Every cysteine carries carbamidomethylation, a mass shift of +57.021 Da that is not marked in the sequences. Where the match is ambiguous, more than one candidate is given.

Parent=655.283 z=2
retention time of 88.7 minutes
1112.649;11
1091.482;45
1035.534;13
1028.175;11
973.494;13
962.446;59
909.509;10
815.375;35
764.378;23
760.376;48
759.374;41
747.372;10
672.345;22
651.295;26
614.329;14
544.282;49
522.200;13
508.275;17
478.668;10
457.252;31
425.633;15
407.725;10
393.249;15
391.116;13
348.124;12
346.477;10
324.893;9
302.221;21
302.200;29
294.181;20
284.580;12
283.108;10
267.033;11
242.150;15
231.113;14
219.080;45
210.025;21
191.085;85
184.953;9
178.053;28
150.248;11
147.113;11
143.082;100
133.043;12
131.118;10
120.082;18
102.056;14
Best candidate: SMEFCFDVFK
Probability correct: 99%
Modified residues: only the fixed ones
Formula: C60H84N12O17S2
Cleavages seen: 7 of 9
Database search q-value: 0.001
Protein match: Ovalbumin (SERPINB14, P01012)
Protein positions: 8-17
Protein's organism: Gallus gallus
Observed mass: 1308.551 Da
Termini: one end was not made by the enzyme
Peak labels:
imm E	102.056
imm F	120.082
imm C(cam)	133.043
y1	147.113
a2	191.085
b2	219.080
y2	294.181
b3	348.124
y3	393.249
y4	508.275
CFDV internal	522.200
y6	815.375
y7	962.446
y8	1091.482

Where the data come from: Species of origin: Homo sapiens. Sample conditions: strain: NB4; material: cells; genotype: BirA* ligase only (control); extract: neutravidin pulldown of biotinylated proteins; method: BioID, label-free DDA, Q Exactive HF-X. The proteins were cleaved with trypsin. Method used for fragmentation: HCD.